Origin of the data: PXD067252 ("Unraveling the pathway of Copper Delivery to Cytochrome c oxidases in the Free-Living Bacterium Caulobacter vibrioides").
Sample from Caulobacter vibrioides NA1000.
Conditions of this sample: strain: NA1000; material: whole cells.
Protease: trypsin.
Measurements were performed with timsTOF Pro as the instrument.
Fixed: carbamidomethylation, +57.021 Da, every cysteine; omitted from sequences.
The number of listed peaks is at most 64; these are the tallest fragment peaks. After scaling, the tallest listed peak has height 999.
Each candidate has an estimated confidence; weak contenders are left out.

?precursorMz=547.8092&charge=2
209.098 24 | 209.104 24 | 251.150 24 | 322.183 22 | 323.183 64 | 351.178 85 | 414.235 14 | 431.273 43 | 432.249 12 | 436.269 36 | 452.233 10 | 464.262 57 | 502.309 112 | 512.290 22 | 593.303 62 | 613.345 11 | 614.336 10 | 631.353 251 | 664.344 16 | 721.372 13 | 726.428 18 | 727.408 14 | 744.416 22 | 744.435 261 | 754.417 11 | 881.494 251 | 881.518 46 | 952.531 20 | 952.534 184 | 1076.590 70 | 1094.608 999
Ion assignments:
431.273  y4
502.309  y5 +A
631.353  y6 +E
744.435  y7 +L
881.494  y8 +H
952.534  y9 +A
512.290  y10++ +A
351.178  b4
464.262  b5 +L
593.303  b6 +E
664.344  b7 +A
721.372  b8 +G
613.345  y6-H2O
726.428  y7-H2O
727.408  y7-NH3
432.249  y8-H2O++
452.233  b10-NH3++
323.183  a4
436.269  a5
1094.608  p
209.104  internal AH
251.150  internal HL
Interpretation: AAAHLEAGAKR (confidence 0.99)
Molecular formula: C46H79N17O14 | Intensity explained: 91% | Bonds covered: 8 of 10 | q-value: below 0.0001 | From protein: Glyceraldehyde 3-phosphate dehydrogenase (CCNA_03358, A0A0H3CEP3) | Protein positions: 108-118 | Organism: Caulobacter vibrioides